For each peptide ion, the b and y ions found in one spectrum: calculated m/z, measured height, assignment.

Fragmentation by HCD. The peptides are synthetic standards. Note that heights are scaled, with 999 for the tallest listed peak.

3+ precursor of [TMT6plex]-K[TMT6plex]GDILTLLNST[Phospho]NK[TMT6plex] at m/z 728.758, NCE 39
294.218 (30) [b1(2+)]
376.276 (270) [y1]
380.242 (999) [b3(2+)]
436.707 (10) [y5(2+)]
436.784 (240) [b4(2+)]
490.319 (290) [y2]
493.326 (450) [b5(2+)]
543.850 (809) [b6(2+)]
587.428 (40) [b1]
600.392 (539) [b7(2+)]
656.934 (170) [b8(2+)]
713.955 (100) [b9(2+)]
759.477 (120) [b3]
872.408 (20) [y5]
872.561 (50) [b4]
985.645 (60) [b5]
1086.692 (60) [b6]
1199.776 (30) [b7]
1312.860 (10) [b8]
1426.903 (10) [b9]

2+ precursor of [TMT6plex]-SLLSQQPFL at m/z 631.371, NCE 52
132.102 (20) [y1]
279.170 (130) [y2]
317.202 (729) [b1]
376.223 (20) [y3]
430.286 (999) [b2]
543.370 (490) [b3]
630.402 (200) [b4]
758.461 (50) [b5]

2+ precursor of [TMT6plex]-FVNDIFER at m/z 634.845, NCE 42
175.119 (639) [y1]
304.162 (60) [y2]
377.239 (320) [b1]
451.230 (80) [y3]
476.307 (140) [b2]
564.314 (569) [y4]
590.350 (140) [b3]
679.341 (50) [y5]
705.377 (999) [b4]
793.384 (70) [y6]
818.461 (160) [b5]
892.452 (80) [y7]
965.529 (40) [b6]

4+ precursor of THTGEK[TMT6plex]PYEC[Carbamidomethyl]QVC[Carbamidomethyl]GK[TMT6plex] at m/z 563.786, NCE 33
217.152 (10) [y2(2+)]
239.114 (200) [b2]
297.168 (180) [y3(2+)]
327.517 (20) [b7(3+)]
340.162 (50) [b3]
346.702 (40) [y4(2+)]
376.276 (180) [y1]
424.886 (40) [b9(3+)]
433.297 (480) [y2]
442.245 (390) [b6(2+)]
478.229 (20) [b10(3+)]
490.772 (40) [b7(2+)]
520.915 (20) [b11(3+)]
526.226 (20) [b5]
553.938 (20) [b12(3+)]
572.303 (200) [b8(2+)]
576.306 (20) [y10(3+)]
593.328 (999) [y3]
619.320 (10) [y11(3+)]
636.825 (370) [b9(2+)]
638.327 (20) [y12(3+)]
685.326 (50) [y9(2+)]
692.396 (170) [y4]
716.840 (150) [b10(2+)]
780.869 (260) [b11(2+)]
830.404 (50) [b12(2+)]
883.484 (50) [b6]

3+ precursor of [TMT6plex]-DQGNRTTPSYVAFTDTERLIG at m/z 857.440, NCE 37
189.123 (50) [y2]
345.197 (370) [b1]
400.714 (90) [b5(2+)]
451.238 (80) [b6(2+)]
458.309 (250) [y4]
473.256 (70) [b2]
501.762 (110) [b7(2+)]
530.277 (90) [b3]
593.804 (240) [b9(2+)]
644.320 (50) [b4]
675.336 (579) [b10(2+)]
688.399 (999) [y6]
724.870 (649) [b11(2+)]
760.389 (709) [b12(2+)]
803.426 (150) [y7]
833.923 (180) [b13(2+)]
884.447 (260) [b14(2+)]
904.473 (340) [y8]
941.960 (569) [b15(2+)]
992.484 (90) [b16(2+)]
1049.532 (80) [y19(2+)]
1051.542 (300) [y9]
1057.005 (60) [b17(2+)]
1113.561 (210) [y20(2+)]
1122.579 (470) [y10]
1186.601 (60) [b9]
1221.647 (190) [y11]
1384.711 (70) [y12]
1568.796 (160) [y14]

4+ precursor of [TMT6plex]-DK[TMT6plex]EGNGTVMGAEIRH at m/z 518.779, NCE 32
156.077 (300) [y1]
277.656 (10) [y4(2+)]
312.178 (50) [y2]
313.174 (50) [y5(2+)]
341.685 (90) [y6(2+)]
345.197 (30) [b1]
351.731 (30) [b2(2+)]
407.205 (110) [y7(2+)]
416.252 (90) [b3(2+)]
425.262 (150) [y3]
444.763 (70) [b4(2+)]
501.785 (130) [b5(2+)]
530.295 (320) [b6(2+)]
554.305 (150) [y4]
580.819 (999) [b7(2+)]
625.342 (110) [y5]
630.353 (799) [b8(2+)]
639.680 (100) [b14(3+)]
682.363 (629) [y6]
695.874 (70) [b9(2+)]
724.384 (70) [b10(2+)]
759.903 (20) [b11(2+)]
813.404 (280) [y7]
912.472 (40) [y8]

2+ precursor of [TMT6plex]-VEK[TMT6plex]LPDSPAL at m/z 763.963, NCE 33
300.192 (90) [y3]
329.239 (40) [b1]
387.224 (30) [y4]
458.281 (30) [b2]
513.342 (20) [b5(2+)]
570.855 (999) [b6(2+)]
599.304 (50) [y6]
614.371 (220) [b7(2+)]
662.897 (40) [b8(2+)]
698.416 (180) [b9(2+)]
712.388 (10) [y7]
815.539 (30) [b3]
928.623 (50) [b4]
1069.646 (10) [y8]
1140.703 (30) [b6]
1198.688 (20) [y9]
1227.735 (20) [b7]

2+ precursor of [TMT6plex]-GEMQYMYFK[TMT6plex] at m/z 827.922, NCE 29
287.192 (190) [b1]
376.276 (999) [y1]
416.234 (639) [b2]
523.344 (509) [y2]
547.275 (400) [b3]
675.333 (659) [b4]
686.407 (569) [y3]
817.448 (420) [y4]
838.397 (539) [b5]
969.437 (470) [b6]
980.511 (380) [y5]
1108.570 (100) [y6]
1132.500 (360) [b7]
1239.610 (150) [y7]
1279.569 (140) [b8]